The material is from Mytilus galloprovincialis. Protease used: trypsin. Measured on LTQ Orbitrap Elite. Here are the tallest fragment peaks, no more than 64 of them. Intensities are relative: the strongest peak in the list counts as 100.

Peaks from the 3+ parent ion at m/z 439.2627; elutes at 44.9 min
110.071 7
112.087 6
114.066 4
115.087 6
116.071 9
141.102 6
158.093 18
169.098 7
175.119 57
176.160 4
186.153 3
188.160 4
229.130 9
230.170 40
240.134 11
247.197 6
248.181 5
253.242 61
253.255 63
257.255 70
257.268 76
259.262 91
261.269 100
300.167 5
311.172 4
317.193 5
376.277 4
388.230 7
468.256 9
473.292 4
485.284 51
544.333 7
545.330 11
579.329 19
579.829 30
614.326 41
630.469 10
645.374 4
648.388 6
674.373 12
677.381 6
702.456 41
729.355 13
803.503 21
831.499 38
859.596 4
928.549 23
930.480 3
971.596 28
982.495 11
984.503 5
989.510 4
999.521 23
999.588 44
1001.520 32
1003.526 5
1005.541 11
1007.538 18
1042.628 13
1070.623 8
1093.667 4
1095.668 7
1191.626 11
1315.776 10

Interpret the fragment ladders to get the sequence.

Given a precursor m/z of 439.2627 and a charge of 3+, the neutral mass equals 1314.766 Da.

We read the y series from the C-terminus, starting from water plus a proton (19.018):
y1 175.119: +156.101 = R
y3 317.193: +142.074 = possibly A + A
y4 388.230: +71.037 = A
y5 485.284: +97.054 = P
y6 614.326: +129.042 = E
y7 729.355: +115.029 = D
Interval from the last y ion to the full peptide (MH+): 586.42 = K(+229.16) with the terminal +229.16

b series, N-terminal end first, starting from the mass of a proton (1.007):
b2 702.456: +701.449 = maybe D + K(+229.16), after taking off the terminal +229.16; order not shown
b3 831.499: +129.043 = E
b4 928.549: +97.050 = P
b5 999.588: +71.039 = A
b6 1070.623: +71.035 = A
Whole peptide (MH+, less water) minus the last b ion: 227.14 = maybe A + R, or L/I + N, or Q + V; order not shown

From b 1070.623, y 175.119 and the neutral mass: 71.04 = A

With a calculated mass of 1314.766 Da, (tmt)-K(tmt)DEPAAAR is the matched peptide.

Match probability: 99%
Peak identities:
- imm(R-NH3), 112.087
- y1-NH3, 158.093
- y1, 175.119
- y2-NH3, 229.130
- tag ion, 230.170
- int PAA, 240.134
- y3-NH3, 300.167
- int PAAA, 311.172
- y3, 317.193
- y4, 388.230
- y5-NH3, 468.256
- y5, 485.284
- y6, 614.326
- b2, 702.456
- y7, 729.355
- a3, 803.503
- b3, 831.499
- b4, 928.549
- a5, 971.596
- b5, 999.588
- a6, 1042.628
- b6, 1070.623
- prec, 1315.776